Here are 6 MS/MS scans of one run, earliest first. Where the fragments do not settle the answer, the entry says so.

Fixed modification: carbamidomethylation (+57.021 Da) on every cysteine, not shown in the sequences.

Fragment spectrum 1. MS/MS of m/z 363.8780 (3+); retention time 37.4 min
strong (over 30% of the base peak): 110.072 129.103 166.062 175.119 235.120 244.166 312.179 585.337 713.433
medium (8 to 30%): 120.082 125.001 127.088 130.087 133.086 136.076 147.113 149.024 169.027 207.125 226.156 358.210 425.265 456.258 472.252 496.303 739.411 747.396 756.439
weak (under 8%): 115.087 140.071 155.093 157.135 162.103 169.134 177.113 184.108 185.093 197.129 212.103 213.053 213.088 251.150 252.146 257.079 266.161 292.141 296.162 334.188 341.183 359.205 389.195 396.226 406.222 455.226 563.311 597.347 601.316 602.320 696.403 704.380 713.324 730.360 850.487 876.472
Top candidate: [Carbamyl]-VPHKLNNPK
Posterior probability: 0.98
Could also be: none found
Formula: C48H80N16O13 | Share of listed intensity explained: 37% | Species: Homo sapiens | Measured neutral mass: 1088.612 Da | Order not fixed by the main ion series: V1-P2
Annotation: 110.072 is Imm-H, 244.166 is y2, 713.433 is y6, 585.337 is y5, 129.103 is y1-18, 472.252 is y4, 147.113 is y1, 226.156 is y2-18, 130.087 is y1-17, 358.210 is y3, 341.183 is y3-17, 455.226 is y4-17, 850.487 is y7, 115.087 is a1, 696.403 is y6-17

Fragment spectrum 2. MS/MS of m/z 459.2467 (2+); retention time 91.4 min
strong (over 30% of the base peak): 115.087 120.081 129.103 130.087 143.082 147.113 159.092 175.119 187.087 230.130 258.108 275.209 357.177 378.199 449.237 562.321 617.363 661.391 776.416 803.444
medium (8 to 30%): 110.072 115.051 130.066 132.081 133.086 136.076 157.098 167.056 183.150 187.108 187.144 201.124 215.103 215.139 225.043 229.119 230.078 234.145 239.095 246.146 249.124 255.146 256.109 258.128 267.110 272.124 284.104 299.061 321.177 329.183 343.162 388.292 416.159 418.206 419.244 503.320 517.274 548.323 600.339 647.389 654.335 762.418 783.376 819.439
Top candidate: [Acetyl]-VDVIAGSSK
Posterior probability: 0.90
Could also be: none found
Formula: C39H68N10O15 | Share of listed intensity explained: 30% | Species: Homo sapiens | Measured neutral mass: 916.479 Da | Order not fixed by the main ion series: none
Annotation: 129.103 is y1-18, 562.321 is y6, 449.237 is y5, 776.416 is y8, 147.113 is y1, 378.199 is y4, 130.087 is y1-17, 661.391 is y7, 329.183 is int IAGS, 234.145 is y2, 229.119 is a2, 321.177 is y3

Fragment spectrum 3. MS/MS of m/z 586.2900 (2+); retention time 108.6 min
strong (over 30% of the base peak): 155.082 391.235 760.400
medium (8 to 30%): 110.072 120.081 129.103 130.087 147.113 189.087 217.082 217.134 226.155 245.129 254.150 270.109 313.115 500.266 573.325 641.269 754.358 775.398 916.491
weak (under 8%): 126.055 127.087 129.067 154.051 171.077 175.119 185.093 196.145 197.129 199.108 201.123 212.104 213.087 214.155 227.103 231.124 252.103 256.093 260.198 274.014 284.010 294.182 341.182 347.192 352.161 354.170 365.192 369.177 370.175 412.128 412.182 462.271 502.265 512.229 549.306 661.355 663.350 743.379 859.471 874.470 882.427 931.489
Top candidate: [Carbamyl]-DPGVPNSAPFK
Posterior probability: 0.99
Could also be: none found
Formula: C52H78N14O17 | Share of listed intensity explained: 44% | Species: Homo sapiens | Measured neutral mass: 1170.565 Da | Order not fixed by the main ion series: D1-P2
Annotation: 760.400 is y7, 391.235 is y3, 254.150 is int PGV, 313.115 is b3, 147.113 is y1, 129.103 is y1-18, 120.081 is Imm-F, 916.491 is y9, 130.087 is y1-17, 256.093 is b2, 370.175 is int PNSA, 549.306 is y5, 663.350 is y6, 462.271 is y4, 859.471 is y8, 294.182 is y2, 743.379 is y7-17, 412.182 is b4

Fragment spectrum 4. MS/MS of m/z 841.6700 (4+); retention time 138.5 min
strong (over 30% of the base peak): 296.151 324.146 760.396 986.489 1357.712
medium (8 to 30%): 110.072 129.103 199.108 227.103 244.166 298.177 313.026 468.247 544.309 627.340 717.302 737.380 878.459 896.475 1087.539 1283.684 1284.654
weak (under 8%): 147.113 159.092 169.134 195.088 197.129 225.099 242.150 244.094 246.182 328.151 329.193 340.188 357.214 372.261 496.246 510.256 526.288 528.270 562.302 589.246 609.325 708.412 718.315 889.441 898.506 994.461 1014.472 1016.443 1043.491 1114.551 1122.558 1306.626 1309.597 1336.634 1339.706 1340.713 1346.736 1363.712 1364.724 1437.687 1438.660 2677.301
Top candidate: TPETVVPTAPELQPSTSTDQ[Deamidated]PVTPEPTSQATR
Posterior probability: 0.45
Could also be: TPETVVPTAPELQPSTSTDQPVTPEPTSQATR selected as M+1 (0.45)
The 1 Da shift has two readings: isotope or deamidation.
Species: Homo sapiens | Measured neutral mass: 3362.651 Da
Annotation (first sequence): 986.489 is y9, 760.396 is y7, 1087.539 is y10, 896.475 is b9, 627.340 is b6, 468.247 is int PELQ, 199.108 is b2, 878.459 is b9-18, 298.177 is int VPT, 528.270 is b5, 609.325 is b6-18, 510.256 is b5-18, 526.288 is int PETVV, 329.193 is y3-18, 589.246 is int PSTSTD, 1364.724 is b13 isotope, 1363.712 is b13, 889.441 is y8, 562.302 is y5, 340.188 is int PEL, 328.151 is b3

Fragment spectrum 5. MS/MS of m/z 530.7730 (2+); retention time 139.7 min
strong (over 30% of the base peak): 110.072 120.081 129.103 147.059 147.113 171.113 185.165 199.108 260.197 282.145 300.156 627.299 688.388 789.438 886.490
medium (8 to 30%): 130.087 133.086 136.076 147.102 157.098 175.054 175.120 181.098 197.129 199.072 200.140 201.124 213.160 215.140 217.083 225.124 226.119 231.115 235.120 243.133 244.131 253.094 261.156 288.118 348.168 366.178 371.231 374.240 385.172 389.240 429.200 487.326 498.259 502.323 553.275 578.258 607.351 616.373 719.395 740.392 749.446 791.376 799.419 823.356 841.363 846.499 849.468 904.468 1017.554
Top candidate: [Carbamyl]-MPTGEIEIK
Posterior probability: 0.99
Could also be: none found
Formula: C45H77N11O16S | Share of listed intensity explained: 49% | Species: Homo sapiens | Measured neutral mass: 1059.531 Da | Order not fixed by the main ion series: G4-E5
Annotation: 789.438 is y7, 129.103 is y1-18, 688.388 is y6, 886.490 is y8, 260.197 is y2, 147.113 is y1, 282.145 is int GEI-18, 627.299 is int PTGEIE, 147.059 is a1, 300.156 is int GEI, 130.087 is y1-17, 175.054 is b1, 385.172 is int PTGE, 502.323 is y4, 371.231 is y3-18, 429.200 is int GEIE, 389.240 is y3, 498.259 is int PTGEI, 288.118 is int TGE

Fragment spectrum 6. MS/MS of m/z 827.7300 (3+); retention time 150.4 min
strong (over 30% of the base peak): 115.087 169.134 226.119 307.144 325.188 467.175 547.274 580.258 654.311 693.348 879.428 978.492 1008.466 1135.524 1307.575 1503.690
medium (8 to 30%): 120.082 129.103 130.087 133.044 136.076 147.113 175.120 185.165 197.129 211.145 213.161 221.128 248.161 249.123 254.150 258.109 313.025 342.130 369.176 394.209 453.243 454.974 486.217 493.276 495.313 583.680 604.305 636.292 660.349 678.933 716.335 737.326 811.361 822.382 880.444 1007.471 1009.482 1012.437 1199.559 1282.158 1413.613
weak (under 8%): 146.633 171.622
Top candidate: QLDEPAPQVPVGDQGQELLCCK
Posterior probability: 0.99
Could also be: none found
Formula: C104H169N29O37S2 | Share of listed intensity explained: 66% | Species: Homo sapiens | Measured neutral mass: 2480.168 Da | Order not fixed by the main ion series: Q1-E4, P5-A6, P7-Q8, P10-V11, G12-D13, G15-Q16
Annotation: 467.175 is y3, 226.119 is int PQ, 654.311 is b6, 1503.690 is y13, 1307.575 is y11, 169.134 is int VP-28, 879.428 is b8, 325.188 is int PQV, 978.492 is b9, 580.258 is y4, 307.144 is y2, 693.348 is y5, 1135.524 is y9, 147.113 is y1, 369.176 is int PVGD, 394.209 is int PAPQ, 197.129 is int VP, 822.382 is y6, 493.276 is int PAPQV, 486.217 is b4, 636.292 is b6-18, 1007.471 is y8, 129.103 is y1-18, 254.150 is int PVG, 342.130 is int DEP, 130.087 is y1-17, 258.109 is int QE, 133.044 is Imm-C(cam)

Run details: The specimen is from Homo sapiens. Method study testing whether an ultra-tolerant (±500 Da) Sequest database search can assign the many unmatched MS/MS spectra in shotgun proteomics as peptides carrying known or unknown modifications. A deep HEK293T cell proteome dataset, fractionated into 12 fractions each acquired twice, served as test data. Conditions of this sample: strain: HEK293T; material: cells; method: Q Exactive, data-dependent MS/MS. Peptides were produced with trypsin as the protease. Which fragmentation method? HCD.